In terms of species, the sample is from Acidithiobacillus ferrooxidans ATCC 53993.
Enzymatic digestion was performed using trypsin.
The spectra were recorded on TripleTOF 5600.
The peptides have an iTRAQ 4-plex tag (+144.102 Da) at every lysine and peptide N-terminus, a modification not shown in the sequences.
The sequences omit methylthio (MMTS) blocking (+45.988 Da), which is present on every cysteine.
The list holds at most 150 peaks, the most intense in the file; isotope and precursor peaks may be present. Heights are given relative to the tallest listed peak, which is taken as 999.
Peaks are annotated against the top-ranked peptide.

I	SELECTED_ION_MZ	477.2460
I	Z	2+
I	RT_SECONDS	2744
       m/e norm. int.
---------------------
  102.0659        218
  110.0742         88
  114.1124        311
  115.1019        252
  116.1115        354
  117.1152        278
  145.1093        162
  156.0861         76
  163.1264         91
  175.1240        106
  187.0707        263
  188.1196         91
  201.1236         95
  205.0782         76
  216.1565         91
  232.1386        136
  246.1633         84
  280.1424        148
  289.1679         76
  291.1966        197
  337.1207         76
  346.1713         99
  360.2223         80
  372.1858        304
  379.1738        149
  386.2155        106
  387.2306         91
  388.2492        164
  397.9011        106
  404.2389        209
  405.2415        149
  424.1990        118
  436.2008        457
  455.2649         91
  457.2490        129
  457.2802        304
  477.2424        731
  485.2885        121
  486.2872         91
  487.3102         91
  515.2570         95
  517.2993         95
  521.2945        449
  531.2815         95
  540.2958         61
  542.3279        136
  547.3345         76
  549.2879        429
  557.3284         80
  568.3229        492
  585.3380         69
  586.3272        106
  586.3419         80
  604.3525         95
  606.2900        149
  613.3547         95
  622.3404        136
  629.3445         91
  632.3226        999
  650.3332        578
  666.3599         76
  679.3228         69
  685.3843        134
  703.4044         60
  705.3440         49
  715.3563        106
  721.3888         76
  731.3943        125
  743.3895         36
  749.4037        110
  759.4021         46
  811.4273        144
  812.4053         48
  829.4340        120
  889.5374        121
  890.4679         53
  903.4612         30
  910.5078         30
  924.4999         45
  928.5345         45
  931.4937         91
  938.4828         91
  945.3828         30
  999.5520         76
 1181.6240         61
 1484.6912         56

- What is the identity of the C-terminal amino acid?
  Glycine (G)

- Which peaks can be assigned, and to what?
  114.1124 reporter; 115.1019 reporter; 116.1115 reporter; 117.1152 reporter; 145.1093 cleaved tag; 187.0707 y_2-H2O; 205.0782 y_2; 232.1386 b_1; 379.1738 b_2; 436.2008 b_3; 477.2424 p++; 485.2885 b_4-CH4SO; 531.2815 b_4-H2O; 549.2879 b_4; 622.3404 a_5; 632.3226 b_5-H2O; 650.3332 b_5; 731.3943 b_6-H2O; 749.4037 b_6

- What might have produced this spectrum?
  SM(ox)GLTVEG (99%)

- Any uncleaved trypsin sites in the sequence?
  There are none.

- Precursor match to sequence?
  Theory gives m/z 477.2401; the error is then +12.3 ppm.